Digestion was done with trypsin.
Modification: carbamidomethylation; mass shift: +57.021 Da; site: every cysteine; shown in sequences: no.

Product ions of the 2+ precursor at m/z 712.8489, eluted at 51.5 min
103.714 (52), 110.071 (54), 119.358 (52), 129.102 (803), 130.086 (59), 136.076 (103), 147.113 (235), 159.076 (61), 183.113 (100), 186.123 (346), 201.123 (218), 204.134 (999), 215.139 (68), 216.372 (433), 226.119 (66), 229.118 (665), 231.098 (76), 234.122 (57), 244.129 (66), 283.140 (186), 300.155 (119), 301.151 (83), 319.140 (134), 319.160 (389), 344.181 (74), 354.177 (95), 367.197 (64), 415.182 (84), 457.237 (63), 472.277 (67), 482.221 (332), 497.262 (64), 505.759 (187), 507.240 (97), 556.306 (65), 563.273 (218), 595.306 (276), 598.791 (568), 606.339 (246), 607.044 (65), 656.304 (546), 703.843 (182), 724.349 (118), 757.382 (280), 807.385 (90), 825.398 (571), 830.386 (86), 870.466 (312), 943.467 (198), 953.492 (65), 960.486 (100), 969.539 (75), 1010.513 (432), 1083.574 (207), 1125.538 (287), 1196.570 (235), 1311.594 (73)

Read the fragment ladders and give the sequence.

Converting the precursor at m/z 712.8489 (2+) to neutral mass gives 1423.683 Da.

The y series is read from the C-terminus and starts from water plus a proton (19.018):
y1 147.113: +128.095 = K
y2 204.134: +57.021 = G
y3 319.160: +115.026 = D
y4 482.221: +163.061 = Y
y5 595.306: +113.085 = L/I
y6 724.349: +129.043 = E
y7 825.398: +101.049 = T
y8 953.492: +128.094 = K
y9 1010.513: +57.021 = G
y10 1125.538: +115.025 = D
y11 1196.570: +71.032 = A
y12 1311.594: +115.024 = D
Mass difference, last y ion to MH+: 113.10 = L/I

The b ladder begins at 1.007 (a proton) and is read from the N-terminus:
b2 229.118: +228.111 = possibly D + L/I, or E + V, or M + P
b3 300.155: +71.037 = A
b4 415.182: +115.027 = D
b? 830.386: +415.204 = an unassigned stretch
b? 943.467: +113.081 = L/I

The peptide assignment is LDADGKTELYDGK, for which the calculated mass is 1423.683 Da. Note that the steps do not separate L from I.

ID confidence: very high, 99%
Peaks accounted for: y1 at 147.113, y2 at 204.134, y3 at 319.160, y4 at 482.221, y5 at 595.306, y6 at 724.349, y7 at 825.398, y8 at 953.492, y9 at 1010.513, y9(2+) at 505.759, y10 at 1125.538, y10(2+) at 563.273, y11 at 1196.570, y11(2+) at 598.791, y12 at 1311.594, y12(2+) at 656.304, b2 at 229.118, b3 at 300.155, b4 at 415.182, b8 at 830.386, b9 at 943.467, y1-H2O at 129.102, y1-NH3 at 130.086, y2-H2O at 186.123, y3-H2O at 301.151, y7-H2O at 807.385, a2 at 201.123, precursor-H2O(2+) at 703.843, internal-TE at 231.098, internal-TEL at 344.181, internal-KTEL at 472.277, internal-TELY at 507.240, Imm-Y at 136.076